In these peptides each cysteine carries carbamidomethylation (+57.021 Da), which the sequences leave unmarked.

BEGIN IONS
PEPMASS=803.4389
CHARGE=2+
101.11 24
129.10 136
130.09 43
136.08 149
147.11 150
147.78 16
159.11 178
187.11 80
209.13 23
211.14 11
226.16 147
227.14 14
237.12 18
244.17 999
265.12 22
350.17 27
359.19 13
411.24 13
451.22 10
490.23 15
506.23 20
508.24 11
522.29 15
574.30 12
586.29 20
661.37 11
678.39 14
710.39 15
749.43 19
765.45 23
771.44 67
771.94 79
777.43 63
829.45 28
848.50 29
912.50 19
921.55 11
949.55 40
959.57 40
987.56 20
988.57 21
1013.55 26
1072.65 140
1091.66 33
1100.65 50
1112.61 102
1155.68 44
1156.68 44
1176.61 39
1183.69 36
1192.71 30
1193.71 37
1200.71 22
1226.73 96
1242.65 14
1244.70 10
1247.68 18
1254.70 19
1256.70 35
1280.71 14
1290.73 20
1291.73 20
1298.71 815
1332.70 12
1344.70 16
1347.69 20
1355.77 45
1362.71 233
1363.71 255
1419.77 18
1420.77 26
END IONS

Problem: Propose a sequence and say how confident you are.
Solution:
* SVYTGIRPLIM(ox)DPK (secure)

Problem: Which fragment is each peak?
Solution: {"244.17": "y(2)", "1298.71": "b(12)-CH4SO", "1363.71": "b(12) isotope", "1362.71": "b(12)", "159.11": "a(2)", "147.11": "y(1)", "136.08": "immonium Y", "226.16": "y(2)-H2O", "1072.65": "a(10)", "129.10": "y(1)-H2O", "187.11": "b(2)", "771.94": "parent-CH4SO++ isotope", "771.44": "parent-CH4SO++", "777.43": "b(7)", "1100.65": "b(10)", "1355.77": "y(12)-CH4SO", "130.09": "y(1)-NH3", "959.57": "a(9)", "1193.71": "y(11)-CH4SO isotope", "1183.69": "b(11)-CH4SO", "1256.70": "y(11)", "1091.66": "y(10)-CH4SO", "1192.71": "y(11)-CH4SO", "829.45": "y(7)", "350.17": "b(3)", "1420.77": "y(12) isotope", "101.11": "immonium K", "765.45": "y(7)-CH4SO", "265.12": "internal-YT", "988.57": "b(9) isotope", "506.23": "y(4)", "586.29": "internal-PLIM(ox)D", "987.56": "b(9)", "749.43": "a(7)", "1247.68": "b(11)", "1419.77": "y(12)", "237.12": "internal-YT-CO", "1344.70": "b(12)-H2O", "490.23": "b(5)-H2O", "710.39": "y(12)++", "678.39": "y(12)-CH4SO++", "227.14": "y(2)-NH3", "359.19": "y(3)", "211.14": "internal-PL", "921.55": "y(8)-CH4SO", "508.24": "b(5)", "451.22": "b(4)"}

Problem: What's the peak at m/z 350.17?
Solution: m/z 350.17 is labelled b(3), which refers to the first 3 residues (SVY), charge 1+.